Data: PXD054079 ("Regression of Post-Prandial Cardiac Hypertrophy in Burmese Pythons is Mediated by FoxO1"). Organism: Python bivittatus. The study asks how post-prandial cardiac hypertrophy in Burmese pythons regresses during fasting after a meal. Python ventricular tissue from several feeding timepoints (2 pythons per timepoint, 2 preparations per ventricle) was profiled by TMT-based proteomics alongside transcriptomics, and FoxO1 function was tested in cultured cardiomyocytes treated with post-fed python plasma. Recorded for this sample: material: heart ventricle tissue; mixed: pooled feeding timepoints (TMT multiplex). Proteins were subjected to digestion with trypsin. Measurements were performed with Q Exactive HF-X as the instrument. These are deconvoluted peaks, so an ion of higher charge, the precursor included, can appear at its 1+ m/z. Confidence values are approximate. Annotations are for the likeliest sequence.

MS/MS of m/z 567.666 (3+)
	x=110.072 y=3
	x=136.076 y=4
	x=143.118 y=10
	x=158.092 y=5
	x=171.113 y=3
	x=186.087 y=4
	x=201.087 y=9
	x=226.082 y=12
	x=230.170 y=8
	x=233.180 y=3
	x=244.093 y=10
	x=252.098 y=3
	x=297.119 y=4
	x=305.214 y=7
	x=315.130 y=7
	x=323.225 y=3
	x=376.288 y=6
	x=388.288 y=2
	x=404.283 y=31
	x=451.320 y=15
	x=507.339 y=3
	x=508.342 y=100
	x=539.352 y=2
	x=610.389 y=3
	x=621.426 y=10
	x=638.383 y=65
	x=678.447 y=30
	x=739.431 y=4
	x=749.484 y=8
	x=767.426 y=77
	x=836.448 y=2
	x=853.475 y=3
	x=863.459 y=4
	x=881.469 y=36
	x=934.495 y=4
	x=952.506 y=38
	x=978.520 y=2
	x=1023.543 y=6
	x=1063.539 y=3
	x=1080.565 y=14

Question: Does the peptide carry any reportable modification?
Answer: Yep: a TMTpro tag on the N-terminus and a TMTpro tag on K11.

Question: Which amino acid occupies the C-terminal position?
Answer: The residue is lysine (K).

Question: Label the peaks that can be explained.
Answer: y2+ (508.342), b4+ (767.426), b3+ (638.383), b6+ (952.506), b5+ (881.469), b1+ (404.283), y4+ (678.447), y1+ (451.320), b8+ (1080.565), internal EN-H2O (226.082), internal EN (244.093), internal GI-CO (143.118), y3+ (621.426), internal AE (201.087), y5+ (749.484), intact tag (305.214), internal AEN (315.130), a1+ (376.288), b7+ (1023.543), internal NA-CO (158.092), Y immonium (136.076), b6-H2O+ (934.495), internal AEN-H2O (297.119), a4+ (739.431), internal NA (186.087), b5-H2O+ (863.459), b8-NH3+ (1063.539), a3+ (610.389), a5+ (853.475), internal GI (171.113), a2+ (539.352)

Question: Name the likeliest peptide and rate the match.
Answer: (tmtpro)-VYAENAAGIGK(tmtpro)
Confidence: 99%

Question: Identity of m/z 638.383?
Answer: Identity of m/z 638.383: b3+ - the first 3 residues (VYA), charge 1+.